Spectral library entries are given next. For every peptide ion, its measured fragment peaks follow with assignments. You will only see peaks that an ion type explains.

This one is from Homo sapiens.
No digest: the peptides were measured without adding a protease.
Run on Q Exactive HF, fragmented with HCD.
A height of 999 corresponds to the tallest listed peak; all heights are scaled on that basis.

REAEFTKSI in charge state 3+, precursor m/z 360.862
84.0451 264 [imm. E-H2O]
84.0815 138 [imm. K-NH3]
86.0971 274 [imm. L/I]
102.0556 483 [imm. E]
112.0873 39 [imm. R-NH3]
120.0812 999 [imm. F]
132.1023 84 [y1+]
212.1397 101 [internal TK-H2O]
219.1344 53 [y2+]
230.1504 349 [internal TK]
258.1567 51 [a2+]
269.1249 41 [b2-NH3+]
286.1514 466 [b2+]
298.1761 43 [y5++]
317.1828 57 [internal TKS]
329.1938 395 [a3+]
339.1778 73 [b3-H2O+]
347.2294 170 [y3+]
357.1887 850 [b3+]
430.2668 46 [y4-H2O+]
448.2773 208 [y4+]
458.2357 233 [a4+]
464.2510 75 [internal FTKS]
466.2359 59 [b8-H2O++]
486.2316 585 [b4+]
595.3464 78 [y5+]
Probability: 0.99

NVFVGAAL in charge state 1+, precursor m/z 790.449
120.0810 400 [imm. F]
186.1241 310 [a2+]
200.1029 92 [internal GAA]
203.1388 93 [y2+]
214.1190 765 [b2+]
219.1497 132 [internal VF-CO]
228.1348 86 [internal VGA]
247.1447 117 [internal VF]
299.1714 163 [internal VGAA]
304.1666 128 [internal FVG]
313.1870 57 [y4-H2O+]
333.1919 98 [a3+]
361.1872 999 [b3+]
375.2032 125 [internal FVGA]
430.2662 56 [y5+]
460.2573 115 [b4+]
517.2804 67 [b5+]
588.3151 117 [b6+]
Probability: 0.98